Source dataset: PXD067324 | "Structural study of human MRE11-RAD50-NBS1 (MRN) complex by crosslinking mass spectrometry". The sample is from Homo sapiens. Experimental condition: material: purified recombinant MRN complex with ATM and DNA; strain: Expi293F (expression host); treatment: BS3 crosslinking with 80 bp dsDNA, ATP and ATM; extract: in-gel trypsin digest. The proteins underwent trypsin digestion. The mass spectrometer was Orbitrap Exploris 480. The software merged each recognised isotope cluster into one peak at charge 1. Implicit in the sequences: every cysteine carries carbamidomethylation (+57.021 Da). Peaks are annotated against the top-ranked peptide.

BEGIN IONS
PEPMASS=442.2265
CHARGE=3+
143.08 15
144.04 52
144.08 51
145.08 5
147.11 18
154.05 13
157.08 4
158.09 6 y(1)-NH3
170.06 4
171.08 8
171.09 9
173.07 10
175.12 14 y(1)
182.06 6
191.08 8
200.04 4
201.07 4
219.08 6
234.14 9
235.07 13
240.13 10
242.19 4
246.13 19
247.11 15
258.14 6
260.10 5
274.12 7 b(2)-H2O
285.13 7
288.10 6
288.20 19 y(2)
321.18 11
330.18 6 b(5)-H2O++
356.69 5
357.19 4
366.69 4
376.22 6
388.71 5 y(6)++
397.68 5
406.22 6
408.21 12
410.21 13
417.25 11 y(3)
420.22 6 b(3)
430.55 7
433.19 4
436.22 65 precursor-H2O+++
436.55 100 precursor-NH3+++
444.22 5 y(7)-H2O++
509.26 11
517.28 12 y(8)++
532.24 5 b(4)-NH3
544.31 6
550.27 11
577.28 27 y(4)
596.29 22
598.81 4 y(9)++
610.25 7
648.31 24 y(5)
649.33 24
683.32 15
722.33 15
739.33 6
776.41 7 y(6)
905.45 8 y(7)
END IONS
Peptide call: QYKEKACEIR
Estimated confidence: almost certain
Modifications: only the fixed ones
Error: -2.1 ppm
Explained intensity: 40%
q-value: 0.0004
Protein match: DNA repair protein RAD50 (RAD50, Q92878)
Protein positions: 215-224
Species: Homo sapiens
Precursor neutral mass: 1323.658 Da